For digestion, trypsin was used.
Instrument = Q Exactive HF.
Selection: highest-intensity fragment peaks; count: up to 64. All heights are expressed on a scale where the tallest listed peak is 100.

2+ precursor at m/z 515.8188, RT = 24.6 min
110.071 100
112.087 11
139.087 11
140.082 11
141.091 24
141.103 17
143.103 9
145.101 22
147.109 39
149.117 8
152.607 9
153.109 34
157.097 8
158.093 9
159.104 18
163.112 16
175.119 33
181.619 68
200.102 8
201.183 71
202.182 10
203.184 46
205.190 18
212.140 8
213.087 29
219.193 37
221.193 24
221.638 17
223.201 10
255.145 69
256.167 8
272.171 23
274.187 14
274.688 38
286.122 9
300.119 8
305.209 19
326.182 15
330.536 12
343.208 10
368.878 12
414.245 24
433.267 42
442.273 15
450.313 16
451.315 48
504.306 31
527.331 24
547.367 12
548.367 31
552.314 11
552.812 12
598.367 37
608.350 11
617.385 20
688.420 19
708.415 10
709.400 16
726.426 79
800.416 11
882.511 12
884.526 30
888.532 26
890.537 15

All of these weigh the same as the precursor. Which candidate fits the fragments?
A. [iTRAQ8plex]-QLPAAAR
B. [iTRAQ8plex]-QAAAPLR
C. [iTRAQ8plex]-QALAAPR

Option: C; peptide: [iTRAQ8plex]-QALAAPR. Ion matches (b and y): 3 for A, 5 for B and 10 for C.

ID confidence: 0.99
Identified fragments:
* 112.087 = R-NH3 immonium
* 158.093 = y1-NH3
* 175.119 = y1
* 255.145 = y2-NH3
* 256.167 = internal ALA
* 272.171 = y2
* 326.182 = y3-NH3
* 343.208 = y3
* 414.245 = y4
* 433.267 = b1
* 504.306 = b2
* 527.331 = y5
* 598.367 = y6
* 617.385 = b3
* 688.420 = b4